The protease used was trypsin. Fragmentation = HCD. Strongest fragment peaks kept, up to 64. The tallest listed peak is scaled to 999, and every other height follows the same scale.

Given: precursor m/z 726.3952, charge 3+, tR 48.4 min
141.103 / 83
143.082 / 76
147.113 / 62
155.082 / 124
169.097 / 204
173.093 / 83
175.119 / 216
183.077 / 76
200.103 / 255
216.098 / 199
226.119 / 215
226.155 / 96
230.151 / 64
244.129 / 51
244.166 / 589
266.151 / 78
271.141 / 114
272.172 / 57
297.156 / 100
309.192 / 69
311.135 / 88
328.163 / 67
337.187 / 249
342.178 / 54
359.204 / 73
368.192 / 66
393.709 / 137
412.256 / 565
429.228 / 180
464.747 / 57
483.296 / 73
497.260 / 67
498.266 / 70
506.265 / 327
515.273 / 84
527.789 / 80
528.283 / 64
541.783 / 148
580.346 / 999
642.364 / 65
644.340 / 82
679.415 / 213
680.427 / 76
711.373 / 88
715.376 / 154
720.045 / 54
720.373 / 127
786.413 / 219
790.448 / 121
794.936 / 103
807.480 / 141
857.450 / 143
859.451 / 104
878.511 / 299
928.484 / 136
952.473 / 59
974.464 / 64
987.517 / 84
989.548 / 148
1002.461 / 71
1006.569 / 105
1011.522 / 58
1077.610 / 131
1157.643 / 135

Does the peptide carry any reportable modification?
None.

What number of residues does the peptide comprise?
Number of residues: 23.

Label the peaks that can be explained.
141.103: internal-PA-CO | 143.082: internal-AA | 147.113: y1 | 155.082: internal-AT-H2O | 169.097: internal-PA | 173.093: internal-AT | 200.103: internal-AQ | 216.098: b2 | 226.119: internal-AAT-H2O | 226.155: y2-H2O | 230.151: internal-TK | 244.129: internal-AAT | 244.166: y2 | 266.151: internal-PAP | 271.141: internal-AQA | 328.163: internal-QAQ | 337.187: internal-PAPA | 342.178: internal-AQAA | 393.709: b8++ | 412.256: y4 | 429.228: b9++ | 464.747: b10++ | 483.296: y5 | 498.266: b5-H2O | 506.265: b11-H2O++ | 515.273: b11++ | 541.783: b12-H2O++ | 580.346: y6 | 644.340: b6 | 679.415: y7 | 715.376: b7 | 786.413: b8 | 790.448: y8-NH3 | 807.480: y8 | 857.450: b9 | 878.511: y9 | 928.484: b10 | 989.548: y10-NH3 | 1006.569: y10 | 1011.522: b11-H2O | 1077.610: y11

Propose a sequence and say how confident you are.
SQTKAQAAAATAAQAQVPAPAPK
Chance of being right: 99%
Competing matches: none

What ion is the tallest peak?
At m/z 580.346: y6, corresponding to the last 6 residues (PAPAPK), charge 1+.